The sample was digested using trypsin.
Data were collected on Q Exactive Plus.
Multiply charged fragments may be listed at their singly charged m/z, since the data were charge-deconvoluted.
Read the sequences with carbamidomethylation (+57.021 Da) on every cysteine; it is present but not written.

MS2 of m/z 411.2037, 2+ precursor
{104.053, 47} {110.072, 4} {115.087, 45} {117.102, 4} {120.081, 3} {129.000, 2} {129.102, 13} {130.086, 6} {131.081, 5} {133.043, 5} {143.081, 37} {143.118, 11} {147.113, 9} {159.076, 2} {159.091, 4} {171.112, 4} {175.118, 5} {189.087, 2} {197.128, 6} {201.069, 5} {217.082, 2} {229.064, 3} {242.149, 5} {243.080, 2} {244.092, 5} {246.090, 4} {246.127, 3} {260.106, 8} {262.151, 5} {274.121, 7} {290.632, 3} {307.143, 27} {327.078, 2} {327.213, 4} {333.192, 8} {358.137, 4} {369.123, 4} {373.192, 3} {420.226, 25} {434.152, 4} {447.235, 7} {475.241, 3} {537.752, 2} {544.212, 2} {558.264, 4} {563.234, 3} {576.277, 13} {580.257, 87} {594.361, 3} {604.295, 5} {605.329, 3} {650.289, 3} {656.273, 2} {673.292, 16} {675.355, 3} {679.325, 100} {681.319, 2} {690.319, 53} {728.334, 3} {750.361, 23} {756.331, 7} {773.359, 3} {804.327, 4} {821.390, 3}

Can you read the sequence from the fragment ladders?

Converting the precursor at m/z 411.2037 (2+) to neutral mass gives 820.393 Da.

From the C-terminus, the y series, with water plus one proton (19.018) as its origin:
y1 147.113: +128.095 = K
y2 307.143: +160.030 = C(+57.02)
y3 420.226: +113.083 = L/I
y4 580.257: +160.031 = C(+57.02)
y5 679.325: +99.068 = V
y6 750.361: +71.036 = A
From the final y ion to the full peptide (MH+): 71.04 = A

b ions: N-terminus first, starting mass one proton (1.007):
b2 143.081: +142.074 = perhaps A + A
b3 242.149: +99.068 = V

AAVCLCK matches; calculated mass 820.394 Da. The masses do not tell L from I, so that choice is not read from the ladders.

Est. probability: 99%
Peak annotations: 679.325 = y5+, 580.257 = y4+, 115.087 = a2+, 143.081 = b2+, 307.143 = y2+, 420.226 = y3+, 750.361 = y6+, 129.102 = y1-H2O+, 143.118 = int AV-CO, 147.113 = y1+, 260.106 = int VC, 274.121 = int CL, 130.086 = y1-NH3+, 242.149 = b3+, 133.043 = C(cam) immonium, 434.152 = int CLC, 171.112 = int AV, 563.234 = y4-NH3+, 373.192 = int VCL, 290.632 = y4++, 246.127 = int CL-CO